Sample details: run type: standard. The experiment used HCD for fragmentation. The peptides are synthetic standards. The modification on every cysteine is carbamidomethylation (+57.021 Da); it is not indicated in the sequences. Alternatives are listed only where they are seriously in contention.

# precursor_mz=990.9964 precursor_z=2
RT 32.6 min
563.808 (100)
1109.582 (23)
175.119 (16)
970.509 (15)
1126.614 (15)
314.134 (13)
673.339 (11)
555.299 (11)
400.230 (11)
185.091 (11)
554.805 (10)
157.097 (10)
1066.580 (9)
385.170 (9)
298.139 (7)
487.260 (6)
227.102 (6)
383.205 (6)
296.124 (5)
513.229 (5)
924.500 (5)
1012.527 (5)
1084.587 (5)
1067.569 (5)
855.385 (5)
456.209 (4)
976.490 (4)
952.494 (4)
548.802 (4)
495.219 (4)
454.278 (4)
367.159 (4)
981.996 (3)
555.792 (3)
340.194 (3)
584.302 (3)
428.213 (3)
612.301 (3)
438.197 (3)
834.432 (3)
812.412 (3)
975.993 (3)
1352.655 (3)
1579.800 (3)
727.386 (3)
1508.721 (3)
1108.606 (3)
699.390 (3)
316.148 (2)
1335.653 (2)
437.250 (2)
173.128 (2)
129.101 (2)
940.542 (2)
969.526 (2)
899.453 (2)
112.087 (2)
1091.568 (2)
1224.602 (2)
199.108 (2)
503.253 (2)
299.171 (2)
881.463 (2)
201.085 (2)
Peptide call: SPEAAGVQDPSLRWSPGAR, probability 0.99
Modifications: none | Calculated monoisotopic mass: 1979.9813 Da | Intensity explained: 79% | Bonds covered: 11 of 18 | Observed mass: 1979.978 Da | Stretches of unproven order: S1-P2, Q8-D9, P10-R13, P16-A18
Annotation:
563.808 (100) "y10++"
1109.582 (23) "y10-NH3"
175.119 (16) "y1"
970.509 (15) "unknown"
1126.614 (15) "y10"
314.134 (13) "b3"
673.339 (11) "y6"
555.299 (11) "y10-NH3++"
400.230 (11) "y4"
185.091 (11) "b2"
554.805 (10) "y10-H2O++"
157.097 (10) "a2"
1066.580 (9) "unknown"
385.170 (9) "b4"
298.139 (7) "int PEA"
487.260 (6) "y5"
227.102 (6) "int PE"
383.205 (6) "y4-NH3"
296.124 (5) "b3-H2O"
513.229 (5) "b6"
924.500 (5) "unknown"
1012.527 (5) "y9-NH3"
1084.587 (5) "unknown"
1067.569 (5) "unknown"
855.385 (5) "b9"
456.209 (4) "b5"
976.490 (4) "unknown"
952.494 (4) "unknown"
548.802 (4) "unknown"
495.219 (4) "b6-H2O"
454.278 (4) "int PSLR"
367.159 (4) "b4-H2O"
981.996 (3) "precursor-H2O++"
555.792 (3) "unknown"
340.194 (3) "unknown"
584.302 (3) "a7"
428.213 (3) "a5"
612.301 (3) "b7"
438.197 (3) "b5-H2O"
834.432 (3) "y16++"
812.412 (3) "y7-NH3"
975.993 (3) "unknown"
1352.655 (3) "y12-NH3"
1579.800 (3) "y15-NH3"
727.386 (3) "int PSLRWS"
1508.721 (3) "unknown"
1108.606 (3) "y10-H2O"
699.390 (3) "unknown"
316.148 (2) "unknown"
1335.653 (2) "unknown"
437.250 (2) "unknown"
173.128 (2) "unknown"
129.101 (2) "unknown"
940.542 (2) "unknown"
969.526 (2) "unknown"
899.453 (2) "unknown"
112.087 (2) "imm. R-NH3"
1091.568 (2) "unknown"
1224.602 (2) "y11-NH3"
199.108 (2) "int PE-CO"
503.253 (2) "unknown"
299.171 (2) "int AAGV"
881.463 (2) "unknown"
201.085 (2) "int EA"